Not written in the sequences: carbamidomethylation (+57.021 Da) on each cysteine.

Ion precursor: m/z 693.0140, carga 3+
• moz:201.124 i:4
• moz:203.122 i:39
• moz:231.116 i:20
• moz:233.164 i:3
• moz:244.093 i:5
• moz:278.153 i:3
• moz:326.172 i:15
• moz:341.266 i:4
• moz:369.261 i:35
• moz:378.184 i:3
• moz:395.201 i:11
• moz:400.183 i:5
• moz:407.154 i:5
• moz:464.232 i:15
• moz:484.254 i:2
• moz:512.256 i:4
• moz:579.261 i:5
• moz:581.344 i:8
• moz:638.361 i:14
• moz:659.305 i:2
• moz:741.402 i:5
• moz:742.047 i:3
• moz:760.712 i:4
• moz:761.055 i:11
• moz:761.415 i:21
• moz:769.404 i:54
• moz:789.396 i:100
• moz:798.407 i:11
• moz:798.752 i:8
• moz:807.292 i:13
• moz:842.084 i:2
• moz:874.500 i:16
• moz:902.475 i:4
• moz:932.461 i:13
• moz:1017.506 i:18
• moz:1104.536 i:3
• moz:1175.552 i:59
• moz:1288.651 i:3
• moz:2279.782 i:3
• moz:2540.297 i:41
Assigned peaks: internal QD 244.09, y2 278.15, internal LPN[+0.9840] 326.17, a3 341.27, b3 369.26, y6 2+ 395.20, internal YQD 407.15, y3 464.23, y4 579.26, b5 581.34, b6 638.36, a7 741.40, b7 769.40, y6 789.40, y7 902.48, b8 932.46, y8 1017.51, b10 1175.55
Proposed peptide: RVLPN[+0.9840]GMYQDIPIDWMK (0.98)
PTMs: deamidation on N5; Molecular formula: C94H145N23O26S2; Precursor mass error: +1.4 ppm; Matched intensity: 63%; From protein: DNA-directed RNA polymerase subunit Rpo6 (rpoK, A0A060HNC6); Position in protein: 121-137; Observed mass: 2076.020 Da

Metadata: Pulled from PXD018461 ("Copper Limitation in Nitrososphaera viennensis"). This sample is of Nitrososphaera viennensis EN76 origin. Sample conditions: strain: EN76; material: cells; treatment: copper limitation (TETA chelator); time: 13 days; extract: TRIzol protein extract. Proteolysis was carried out with trypsin. Mass spectrometer used: Q Exactive Plus. Fragments with a clear isotope pattern were recalculated as singly charged ions.